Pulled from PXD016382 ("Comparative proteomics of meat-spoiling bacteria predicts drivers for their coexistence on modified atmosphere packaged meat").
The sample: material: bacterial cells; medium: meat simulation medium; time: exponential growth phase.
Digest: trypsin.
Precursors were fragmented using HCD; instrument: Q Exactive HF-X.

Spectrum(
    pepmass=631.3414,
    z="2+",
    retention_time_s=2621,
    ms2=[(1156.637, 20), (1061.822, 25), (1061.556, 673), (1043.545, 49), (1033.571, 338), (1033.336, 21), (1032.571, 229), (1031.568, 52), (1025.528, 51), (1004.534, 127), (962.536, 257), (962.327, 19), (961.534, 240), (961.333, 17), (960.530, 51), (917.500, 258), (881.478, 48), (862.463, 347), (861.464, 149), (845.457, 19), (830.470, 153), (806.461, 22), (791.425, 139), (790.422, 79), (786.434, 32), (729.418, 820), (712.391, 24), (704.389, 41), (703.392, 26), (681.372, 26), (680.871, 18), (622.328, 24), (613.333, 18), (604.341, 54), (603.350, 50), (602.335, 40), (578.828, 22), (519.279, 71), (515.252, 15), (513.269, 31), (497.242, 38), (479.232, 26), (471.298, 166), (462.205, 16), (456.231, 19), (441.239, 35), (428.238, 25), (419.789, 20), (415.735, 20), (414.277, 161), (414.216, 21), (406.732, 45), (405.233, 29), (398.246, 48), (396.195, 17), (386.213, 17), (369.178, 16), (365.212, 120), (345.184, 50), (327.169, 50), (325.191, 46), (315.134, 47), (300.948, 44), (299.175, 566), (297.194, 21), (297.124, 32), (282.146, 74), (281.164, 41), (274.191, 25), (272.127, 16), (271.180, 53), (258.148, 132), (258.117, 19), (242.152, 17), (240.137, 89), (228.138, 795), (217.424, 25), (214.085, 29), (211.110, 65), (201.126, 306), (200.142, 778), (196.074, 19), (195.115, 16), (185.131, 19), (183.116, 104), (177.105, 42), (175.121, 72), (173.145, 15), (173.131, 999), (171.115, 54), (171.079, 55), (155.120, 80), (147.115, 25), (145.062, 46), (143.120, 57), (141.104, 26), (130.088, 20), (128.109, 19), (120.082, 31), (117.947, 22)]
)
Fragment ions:
173.131 → a2
729.418 → y6
1061.556 → y10
201.126 → b2
917.500 → y8
830.470 → y7
258.148 → b3
1004.534 → y9
365.212 → y6(2+)
183.116 → b2-H2O
240.137 → b3-H2O
175.121 → y1
519.279 → y4
345.184 → b4
327.169 → b4-H2O
1043.545 → y10-H2O
325.191 → internal-PIN
406.732 → y7-H2O(2+)
405.233 → y3
274.191 → y2
712.391 → y6-NH3
1156.637 → y11-H2O
415.735 → y7(2+)
456.231 → internal-PINM
515.252 → b6-H2O
Peptide call: SLGSSTPINMVR
P(correct): 0.99
Could also be: n/a
Theoretical neutral mass: 1260.6496 Da
Explained intensity: 41%
Neutral mass: 1260.668 Da
Probably co-isolated: NLAVASTMGPGLK, 2+, precursor 629.85. Ions: y1 147.115, b2 228.138, b3 299.175, b4 398.246, y4 414.277, y5 471.298, y7 703.392, y8 790.422, y9 861.464, y10 960.530, y11 1031.568